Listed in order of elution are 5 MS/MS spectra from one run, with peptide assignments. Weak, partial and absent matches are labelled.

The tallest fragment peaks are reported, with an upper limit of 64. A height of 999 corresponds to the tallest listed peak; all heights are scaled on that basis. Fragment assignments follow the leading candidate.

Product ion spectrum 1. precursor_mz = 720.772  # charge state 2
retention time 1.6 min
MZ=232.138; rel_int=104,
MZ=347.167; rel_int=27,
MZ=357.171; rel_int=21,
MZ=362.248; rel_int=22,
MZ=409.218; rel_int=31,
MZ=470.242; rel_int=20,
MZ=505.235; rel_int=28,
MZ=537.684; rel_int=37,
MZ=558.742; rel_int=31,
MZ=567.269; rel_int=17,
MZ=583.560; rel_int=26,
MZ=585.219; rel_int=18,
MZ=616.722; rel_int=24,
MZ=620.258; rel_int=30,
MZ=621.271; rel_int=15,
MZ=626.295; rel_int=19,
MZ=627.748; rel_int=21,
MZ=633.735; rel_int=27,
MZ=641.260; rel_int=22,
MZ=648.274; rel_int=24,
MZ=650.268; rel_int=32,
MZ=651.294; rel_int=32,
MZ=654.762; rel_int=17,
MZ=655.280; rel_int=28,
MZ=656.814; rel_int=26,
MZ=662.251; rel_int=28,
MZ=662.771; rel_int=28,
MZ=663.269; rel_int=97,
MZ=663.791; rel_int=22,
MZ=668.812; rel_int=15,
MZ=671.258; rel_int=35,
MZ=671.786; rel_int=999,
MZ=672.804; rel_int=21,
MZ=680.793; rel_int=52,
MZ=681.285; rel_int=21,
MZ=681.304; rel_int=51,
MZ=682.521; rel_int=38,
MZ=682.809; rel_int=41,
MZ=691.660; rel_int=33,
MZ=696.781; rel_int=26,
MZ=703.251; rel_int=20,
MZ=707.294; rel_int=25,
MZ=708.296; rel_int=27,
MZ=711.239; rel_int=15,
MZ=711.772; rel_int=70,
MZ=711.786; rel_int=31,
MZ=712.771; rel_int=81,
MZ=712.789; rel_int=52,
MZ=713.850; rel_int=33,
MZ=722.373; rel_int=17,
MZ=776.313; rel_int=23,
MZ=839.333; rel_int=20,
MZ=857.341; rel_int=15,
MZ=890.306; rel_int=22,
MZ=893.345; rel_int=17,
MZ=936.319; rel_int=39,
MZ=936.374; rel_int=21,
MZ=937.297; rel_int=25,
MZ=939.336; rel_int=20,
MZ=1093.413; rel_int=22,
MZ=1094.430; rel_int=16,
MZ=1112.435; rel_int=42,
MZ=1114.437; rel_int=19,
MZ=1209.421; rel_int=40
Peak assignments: 232.138 is y2, 347.167 is y3, 505.235 is y5, 620.258 is y6, 707.294 is y7, 616.722 is y11++, 567.269 is b5, 936.319 is b8, 1209.421 is b11, 633.735 is b12++, 776.313 is y8-H3PO4, 671.786 is prec-H3PO4++, 711.772 is prec-H2O++
Peptide candidates:
- AHSRDS[Phospho]SDSADGR | 0.90
- AHSRDSS[Phospho]DSADGR | 0.05
Modified residues: phosphorylation on S6 | Formula: C50H82N21O27P | Monoisotopic mass: 1439.5427 Da | Intensity explained: 50% | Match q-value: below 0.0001 | Protein match: Cleavage and polyadenylation specificity factor subunit 7 (CPSF7, Q8N684) | Location: 189-201

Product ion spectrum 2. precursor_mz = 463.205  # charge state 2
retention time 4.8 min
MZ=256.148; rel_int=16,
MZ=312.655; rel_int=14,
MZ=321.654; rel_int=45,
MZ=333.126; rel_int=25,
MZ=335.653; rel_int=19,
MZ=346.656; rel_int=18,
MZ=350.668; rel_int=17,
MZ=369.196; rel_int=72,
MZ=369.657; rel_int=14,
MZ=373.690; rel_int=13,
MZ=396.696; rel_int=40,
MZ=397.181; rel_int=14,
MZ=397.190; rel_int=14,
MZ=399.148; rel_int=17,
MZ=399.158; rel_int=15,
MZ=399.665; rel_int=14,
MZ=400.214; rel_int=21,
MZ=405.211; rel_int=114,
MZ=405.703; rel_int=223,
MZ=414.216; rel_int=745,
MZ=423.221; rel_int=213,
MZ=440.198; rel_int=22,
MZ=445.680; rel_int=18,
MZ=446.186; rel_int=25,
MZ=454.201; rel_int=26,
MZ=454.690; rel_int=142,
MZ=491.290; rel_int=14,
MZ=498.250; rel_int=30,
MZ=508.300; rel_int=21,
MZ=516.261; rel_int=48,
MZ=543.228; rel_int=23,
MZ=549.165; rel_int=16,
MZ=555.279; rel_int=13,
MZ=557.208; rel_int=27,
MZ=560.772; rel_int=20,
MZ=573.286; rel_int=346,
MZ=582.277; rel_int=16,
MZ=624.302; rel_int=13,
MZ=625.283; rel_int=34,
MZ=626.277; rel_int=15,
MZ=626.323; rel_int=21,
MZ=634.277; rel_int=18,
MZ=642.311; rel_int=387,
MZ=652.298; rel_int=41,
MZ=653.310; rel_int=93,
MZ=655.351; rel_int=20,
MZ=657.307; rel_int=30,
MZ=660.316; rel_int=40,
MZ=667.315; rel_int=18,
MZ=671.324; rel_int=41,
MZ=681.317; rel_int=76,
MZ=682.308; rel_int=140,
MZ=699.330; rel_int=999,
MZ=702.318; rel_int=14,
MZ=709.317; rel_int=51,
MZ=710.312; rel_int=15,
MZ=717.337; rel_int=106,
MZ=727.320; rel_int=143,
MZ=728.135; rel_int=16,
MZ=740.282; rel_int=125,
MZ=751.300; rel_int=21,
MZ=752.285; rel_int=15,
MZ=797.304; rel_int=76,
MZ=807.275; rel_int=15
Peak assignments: 369.196 is y3, 516.261 is y4, 573.286 is y5, 740.282 is y6, 797.304 is y7, 399.158 is y7++, 557.208 is b5, 498.250 is y4-H2O, 642.311 is y6-H3PO4, 321.654 is y6-H3PO4++, 699.330 is y7-H3PO4, 653.310 is b7-H3PO4, 414.216 is prec-H3PO4++, 454.201 is prec-H2O++, 454.690 is prec-NH3++
Peptide candidates:
- KGS[Phospho]GFGHR | 0.99
Modified residues: phosphorylation on S3 | Formula: C36H57N14O13P | Monoisotopic mass: 924.3967 Da | Intensity explained: 63% | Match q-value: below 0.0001 | Protein match: Gap junction beta-1 protein (GJB1, P08034) | Location: 231-238

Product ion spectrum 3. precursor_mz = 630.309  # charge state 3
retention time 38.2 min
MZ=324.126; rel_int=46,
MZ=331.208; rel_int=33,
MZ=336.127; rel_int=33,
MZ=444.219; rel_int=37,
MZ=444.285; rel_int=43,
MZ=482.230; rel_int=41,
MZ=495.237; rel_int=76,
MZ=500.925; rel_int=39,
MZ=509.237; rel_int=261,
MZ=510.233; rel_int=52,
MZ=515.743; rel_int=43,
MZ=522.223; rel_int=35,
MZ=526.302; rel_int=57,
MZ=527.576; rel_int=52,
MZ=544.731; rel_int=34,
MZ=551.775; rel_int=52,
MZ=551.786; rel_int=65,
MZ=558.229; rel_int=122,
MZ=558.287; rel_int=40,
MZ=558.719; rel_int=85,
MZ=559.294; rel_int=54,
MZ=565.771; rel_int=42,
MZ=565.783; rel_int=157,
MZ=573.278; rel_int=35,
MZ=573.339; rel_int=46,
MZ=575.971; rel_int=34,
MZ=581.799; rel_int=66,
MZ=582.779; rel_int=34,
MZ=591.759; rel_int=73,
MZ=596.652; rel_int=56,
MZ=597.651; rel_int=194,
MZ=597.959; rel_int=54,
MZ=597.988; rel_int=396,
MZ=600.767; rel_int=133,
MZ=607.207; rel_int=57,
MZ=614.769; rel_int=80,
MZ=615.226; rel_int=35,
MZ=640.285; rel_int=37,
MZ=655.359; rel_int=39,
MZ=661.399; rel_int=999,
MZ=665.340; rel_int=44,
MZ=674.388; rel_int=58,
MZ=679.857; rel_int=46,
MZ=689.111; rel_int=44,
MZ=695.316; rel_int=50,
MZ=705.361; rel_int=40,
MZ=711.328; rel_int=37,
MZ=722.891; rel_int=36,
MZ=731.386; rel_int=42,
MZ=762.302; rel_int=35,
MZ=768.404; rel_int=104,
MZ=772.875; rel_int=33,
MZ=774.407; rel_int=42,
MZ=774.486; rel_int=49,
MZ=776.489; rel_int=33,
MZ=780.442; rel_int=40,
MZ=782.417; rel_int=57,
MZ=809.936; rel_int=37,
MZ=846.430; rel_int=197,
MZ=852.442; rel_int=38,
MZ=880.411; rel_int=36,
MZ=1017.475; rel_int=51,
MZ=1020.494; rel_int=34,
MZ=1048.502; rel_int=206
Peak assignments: 661.399 is y5, 331.208 is y5++, 774.486 is y6, 768.404 is y12++, 558.287 is y13+++, 482.230 is b4, 558.229 is b9++, 614.769 is b10++, 655.359 is y11-H3PO4++, 336.127 is b3-H2O, 880.411 is b8-H3PO4, 1017.475 is b9-H3PO4, 509.237 is b9-H3PO4++, 565.783 is b10-H3PO4++, 711.328 is b12-NH3++, 597.651 is prec-H3PO4+++, 510.233 is internal KLS[Phospho]T, 597.988 is prec-H3PO4+++ M+1
Peptide candidates:
- SEHKLS[Phospho]TDHIPILYR | 0.55
- SEHKLST[Phospho]DHIPILYR | 0.30
Protein match: Glutamine--fructose-6-phosphate aminotransferase [isomerizing] 1 (GFPT1, Q06210) | Location: 213-227

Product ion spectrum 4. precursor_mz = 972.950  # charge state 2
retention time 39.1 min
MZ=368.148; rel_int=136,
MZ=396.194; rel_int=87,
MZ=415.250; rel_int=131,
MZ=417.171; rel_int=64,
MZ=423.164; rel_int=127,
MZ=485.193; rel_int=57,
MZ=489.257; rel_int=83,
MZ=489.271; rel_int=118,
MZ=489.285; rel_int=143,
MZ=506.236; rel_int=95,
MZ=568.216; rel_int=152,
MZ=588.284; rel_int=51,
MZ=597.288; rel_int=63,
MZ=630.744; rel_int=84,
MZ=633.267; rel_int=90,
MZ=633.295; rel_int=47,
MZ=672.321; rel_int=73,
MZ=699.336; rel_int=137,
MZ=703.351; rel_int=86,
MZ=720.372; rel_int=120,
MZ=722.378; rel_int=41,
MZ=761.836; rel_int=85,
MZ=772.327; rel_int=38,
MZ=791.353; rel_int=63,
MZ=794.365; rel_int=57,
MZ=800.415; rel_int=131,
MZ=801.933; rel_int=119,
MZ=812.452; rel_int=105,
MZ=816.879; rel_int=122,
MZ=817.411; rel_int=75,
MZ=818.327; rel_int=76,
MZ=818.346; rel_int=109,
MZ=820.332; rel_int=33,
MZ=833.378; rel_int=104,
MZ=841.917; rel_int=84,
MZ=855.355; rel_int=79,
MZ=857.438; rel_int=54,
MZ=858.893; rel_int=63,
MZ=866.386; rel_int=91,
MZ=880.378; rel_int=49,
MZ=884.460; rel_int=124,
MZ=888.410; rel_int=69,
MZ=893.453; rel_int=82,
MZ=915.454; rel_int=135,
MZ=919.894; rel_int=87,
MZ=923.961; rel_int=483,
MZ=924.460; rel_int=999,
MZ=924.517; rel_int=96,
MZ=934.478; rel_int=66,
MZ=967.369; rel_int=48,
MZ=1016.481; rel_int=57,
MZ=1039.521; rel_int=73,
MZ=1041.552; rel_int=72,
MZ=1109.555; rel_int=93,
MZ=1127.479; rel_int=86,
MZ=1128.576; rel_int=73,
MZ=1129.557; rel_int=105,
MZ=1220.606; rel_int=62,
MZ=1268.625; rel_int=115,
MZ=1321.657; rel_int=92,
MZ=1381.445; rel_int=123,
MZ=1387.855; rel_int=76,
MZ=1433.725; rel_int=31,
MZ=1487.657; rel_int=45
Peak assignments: 489.271 is y5, 703.351 is y7, 800.415 is y8, 1321.657 is y13, 818.346 is b7, 1109.555 is y11-H2O, 720.372 is b7-H3PO4, 817.411 is b8-H3PO4, 1127.479 is b10-H2O, 923.961 is prec-H3PO4++, 597.288 is internal PVDGDL, 924.460 is prec-H3PO4++ M+1
Peptide candidates:
- LTLS[Phospho]EGHPETPVDGDLGK | 0.50
- LT[Phospho]LSEGHPETPVDGDLGK | 0.40
Protein match: Protein prune homolog 2 (PRUNE2, Q8WUY3) | Location: 2322-2339

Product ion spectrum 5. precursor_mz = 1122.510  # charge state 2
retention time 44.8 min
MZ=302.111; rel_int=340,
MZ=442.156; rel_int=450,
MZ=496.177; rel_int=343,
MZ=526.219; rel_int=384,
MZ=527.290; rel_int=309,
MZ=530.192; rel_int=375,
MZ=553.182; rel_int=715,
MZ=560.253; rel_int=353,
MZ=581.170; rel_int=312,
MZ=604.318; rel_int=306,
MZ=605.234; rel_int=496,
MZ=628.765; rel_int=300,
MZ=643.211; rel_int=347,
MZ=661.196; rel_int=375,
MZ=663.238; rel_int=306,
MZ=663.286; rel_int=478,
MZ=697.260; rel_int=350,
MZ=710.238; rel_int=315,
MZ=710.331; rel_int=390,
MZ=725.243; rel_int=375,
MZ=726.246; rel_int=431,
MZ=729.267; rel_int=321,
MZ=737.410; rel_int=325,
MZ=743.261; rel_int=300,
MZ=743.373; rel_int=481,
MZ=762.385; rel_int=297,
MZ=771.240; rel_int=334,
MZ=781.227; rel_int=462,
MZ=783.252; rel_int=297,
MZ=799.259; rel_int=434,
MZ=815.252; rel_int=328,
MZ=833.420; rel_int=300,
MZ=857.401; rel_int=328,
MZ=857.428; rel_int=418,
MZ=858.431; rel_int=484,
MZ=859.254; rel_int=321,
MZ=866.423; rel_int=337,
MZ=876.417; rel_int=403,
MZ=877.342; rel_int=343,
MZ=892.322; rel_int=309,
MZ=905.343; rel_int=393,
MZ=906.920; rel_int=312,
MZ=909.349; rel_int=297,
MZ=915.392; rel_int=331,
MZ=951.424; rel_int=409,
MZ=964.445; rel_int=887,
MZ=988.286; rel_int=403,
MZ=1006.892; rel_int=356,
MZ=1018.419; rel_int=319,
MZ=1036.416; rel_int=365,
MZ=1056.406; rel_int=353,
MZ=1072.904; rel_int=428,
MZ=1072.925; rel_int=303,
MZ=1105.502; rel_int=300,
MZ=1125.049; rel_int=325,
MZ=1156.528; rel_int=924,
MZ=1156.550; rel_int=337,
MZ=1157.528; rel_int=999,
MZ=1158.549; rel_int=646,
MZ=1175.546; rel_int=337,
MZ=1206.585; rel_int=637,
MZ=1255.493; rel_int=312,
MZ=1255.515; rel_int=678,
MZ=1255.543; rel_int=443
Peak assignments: 663.286 is y6, 964.445 is y9, 1206.585 is y11, 710.331 is y13-NH3++
Peptide candidates:
- LLETS[Phospho]PSTEEITLSESDNAK | 0.30
- LLETSPS[Phospho]TEEITLSESDNAK | 0.15
- SC[Carbamidomethyl]SRKMNSSGC[Carbamidomethyl]LSEEVGSLR | 0.15
- LLET[Phospho]SPSTEEITLSESDNAK | 0.10

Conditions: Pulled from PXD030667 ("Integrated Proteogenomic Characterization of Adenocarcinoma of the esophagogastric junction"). Origin (species): Homo sapiens. Digestion of the proteins employed trypsin. Data acquired on autoflex.